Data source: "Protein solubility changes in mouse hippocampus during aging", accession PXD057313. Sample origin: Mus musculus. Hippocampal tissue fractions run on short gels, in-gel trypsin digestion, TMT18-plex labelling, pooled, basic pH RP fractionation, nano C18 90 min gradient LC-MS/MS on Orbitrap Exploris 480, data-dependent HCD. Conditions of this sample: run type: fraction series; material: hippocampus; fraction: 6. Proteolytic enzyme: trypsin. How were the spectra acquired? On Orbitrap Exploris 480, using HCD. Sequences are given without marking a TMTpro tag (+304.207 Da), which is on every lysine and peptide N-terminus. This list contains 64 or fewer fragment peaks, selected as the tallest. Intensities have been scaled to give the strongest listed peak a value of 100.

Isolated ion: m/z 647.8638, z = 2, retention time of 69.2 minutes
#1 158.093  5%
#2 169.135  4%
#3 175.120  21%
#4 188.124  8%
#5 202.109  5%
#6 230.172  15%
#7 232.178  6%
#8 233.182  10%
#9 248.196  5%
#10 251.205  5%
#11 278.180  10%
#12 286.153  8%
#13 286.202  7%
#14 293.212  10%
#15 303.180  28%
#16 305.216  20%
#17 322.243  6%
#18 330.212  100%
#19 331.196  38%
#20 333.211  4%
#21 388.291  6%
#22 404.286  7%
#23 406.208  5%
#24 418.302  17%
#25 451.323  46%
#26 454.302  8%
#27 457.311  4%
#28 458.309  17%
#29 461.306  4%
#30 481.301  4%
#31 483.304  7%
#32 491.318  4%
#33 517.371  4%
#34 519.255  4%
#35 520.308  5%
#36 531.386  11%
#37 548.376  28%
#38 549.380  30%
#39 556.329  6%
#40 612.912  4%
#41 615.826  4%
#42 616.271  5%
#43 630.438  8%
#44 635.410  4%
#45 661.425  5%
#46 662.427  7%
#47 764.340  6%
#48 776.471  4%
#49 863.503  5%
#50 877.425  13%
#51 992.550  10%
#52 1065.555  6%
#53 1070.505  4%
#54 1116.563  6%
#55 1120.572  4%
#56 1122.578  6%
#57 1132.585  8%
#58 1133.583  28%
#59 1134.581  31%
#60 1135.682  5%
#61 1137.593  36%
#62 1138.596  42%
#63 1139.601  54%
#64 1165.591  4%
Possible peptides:
1. LLMNSEQR [0.99]
Modified residues: only the fixed ones
Molecular formula: C48[13C]7H96N14[15N]2O17S
Bond coverage: 7 of 7
Protein: Guided entry of tail-anchored proteins factor CAMLG (Camlg, P49070)
Organism: Mus musculus
Residues whose order the peaks leave open: none
Matched peaks:
175.12,y1
303.18,y2
519.26,y4
764.34,y6
877.43,y7
418.30,b1
531.39,b2
662.43,b3
776.47,b4
863.50,b5
992.55,b6
158.09,y1-NH3
286.15,y2-NH3
616.27,y5-NH3
305.22,cleaved tag